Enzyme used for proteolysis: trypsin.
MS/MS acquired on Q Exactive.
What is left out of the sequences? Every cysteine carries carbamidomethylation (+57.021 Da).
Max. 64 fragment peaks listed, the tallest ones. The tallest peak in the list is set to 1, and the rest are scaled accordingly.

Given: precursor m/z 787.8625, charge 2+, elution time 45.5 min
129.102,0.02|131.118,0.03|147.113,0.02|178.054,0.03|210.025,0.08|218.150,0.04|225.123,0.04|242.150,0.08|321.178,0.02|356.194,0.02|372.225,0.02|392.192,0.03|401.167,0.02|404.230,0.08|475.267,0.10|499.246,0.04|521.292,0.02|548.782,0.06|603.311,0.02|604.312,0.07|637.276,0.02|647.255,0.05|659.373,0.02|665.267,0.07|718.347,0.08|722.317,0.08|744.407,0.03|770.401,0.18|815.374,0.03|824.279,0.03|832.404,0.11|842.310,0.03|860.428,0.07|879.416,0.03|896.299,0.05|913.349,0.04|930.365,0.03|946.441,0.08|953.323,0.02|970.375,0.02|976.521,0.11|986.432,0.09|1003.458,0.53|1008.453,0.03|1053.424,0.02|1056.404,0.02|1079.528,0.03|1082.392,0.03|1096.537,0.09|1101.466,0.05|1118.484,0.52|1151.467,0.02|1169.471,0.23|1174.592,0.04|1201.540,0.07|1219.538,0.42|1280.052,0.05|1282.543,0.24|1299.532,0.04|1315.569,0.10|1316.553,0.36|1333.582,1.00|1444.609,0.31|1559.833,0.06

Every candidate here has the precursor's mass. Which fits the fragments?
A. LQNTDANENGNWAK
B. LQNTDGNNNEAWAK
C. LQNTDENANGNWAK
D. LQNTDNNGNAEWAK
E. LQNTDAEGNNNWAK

Result: B, LQNTDGNNNEAWAK. Ion matches (b and y): 9 for A, 14 for B, 9 for C, 11 for D and 9 for E.

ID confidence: fairly confident
Alternative assignments: IQNTDGNNNEAWAK - doubtful
Fragment matches (top candidate):
129.102 → y1-H2O
147.113 → y1
218.150 → y2
225.123 → b2-NH3
242.150 → b2
356.194 → b3
404.230 → y3
475.267 → y4
604.312 → y5
718.347 → y6
722.317 → y13-H2O^2+
815.374 → y7-NH3
832.404 → y7
946.441 → y8
986.432 → y9-NH3
1003.458 → y9
1101.466 → y10-NH3
1118.484 → y10
1201.540 → y11-H2O
1219.538 → y11
1315.569 → y12-H2O
1316.553 → y12-NH3
1333.582 → y12
1444.609 → y13-NH3